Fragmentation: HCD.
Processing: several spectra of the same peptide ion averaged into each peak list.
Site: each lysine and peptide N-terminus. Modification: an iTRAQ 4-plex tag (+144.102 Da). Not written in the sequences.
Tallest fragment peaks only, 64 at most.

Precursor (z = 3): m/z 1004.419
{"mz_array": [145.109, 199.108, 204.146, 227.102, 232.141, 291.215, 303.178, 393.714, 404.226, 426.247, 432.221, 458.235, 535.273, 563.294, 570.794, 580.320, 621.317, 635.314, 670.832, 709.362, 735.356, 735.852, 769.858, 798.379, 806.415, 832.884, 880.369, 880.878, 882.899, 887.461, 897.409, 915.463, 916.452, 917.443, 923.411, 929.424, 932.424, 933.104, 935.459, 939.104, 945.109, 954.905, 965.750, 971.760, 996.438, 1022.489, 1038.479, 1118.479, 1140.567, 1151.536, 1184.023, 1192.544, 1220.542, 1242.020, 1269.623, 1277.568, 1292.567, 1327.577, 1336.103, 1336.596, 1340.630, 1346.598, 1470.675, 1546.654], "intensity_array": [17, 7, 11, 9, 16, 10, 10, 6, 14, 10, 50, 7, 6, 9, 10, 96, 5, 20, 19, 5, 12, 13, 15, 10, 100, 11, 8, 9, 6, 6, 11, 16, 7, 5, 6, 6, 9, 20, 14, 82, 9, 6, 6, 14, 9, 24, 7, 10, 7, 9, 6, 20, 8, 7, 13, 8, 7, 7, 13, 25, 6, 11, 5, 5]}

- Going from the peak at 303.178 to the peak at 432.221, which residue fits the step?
  The observed gap, 129.043, agrees with the residue mass of glutamate (E), 129.043.

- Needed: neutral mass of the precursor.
  Using (m/z − 1.00728) × 3, the mass is 3010.235 Da.

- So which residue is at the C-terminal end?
  It is arginine (R).

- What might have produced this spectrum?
  * SAEPTREPGAEAES[Phospho]GS[Phospho]ESEPEPGPGPR - 0.98

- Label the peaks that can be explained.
  145.109	intact tag
199.108	int PT
204.146	a1
227.102	int EP
232.141	b1
303.178	b2
393.714	b6++
404.226	a3
426.247	y4
432.221	b3
458.235	b7++
535.273	b9++
563.294	y6-NH3
570.794	b10++
580.320	y6
635.314	b11++
670.832	b12++
709.362	y7
735.356	b13++
735.852	b13++ isotope
769.858	b14-H3PO4++
798.379	b15-H3PO4++
806.415	y8
887.461	a7
915.463	b7
916.452	b7 isotope
917.443	y9-H2O
935.459	y9
971.760	precursor-H3PO4+++
1022.489	y10
1140.567	b10
1151.536	y11
1220.542	y12-H3PO4
1269.623	b11
1277.568	y13-H3PO4

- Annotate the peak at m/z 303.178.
  mz=303.178; ion=b2; description=the first 2 residues (SA), charge 1+

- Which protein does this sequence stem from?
  Protein unc-119 homolog A (Unc119, Q9Z2R6), residues 24 to 50.

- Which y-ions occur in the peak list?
  y4, y6, y7, y8, y9, y10 and y11.

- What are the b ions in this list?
  b1, b2, b3, b6, b7, b9, b10, b11, b12 and b13.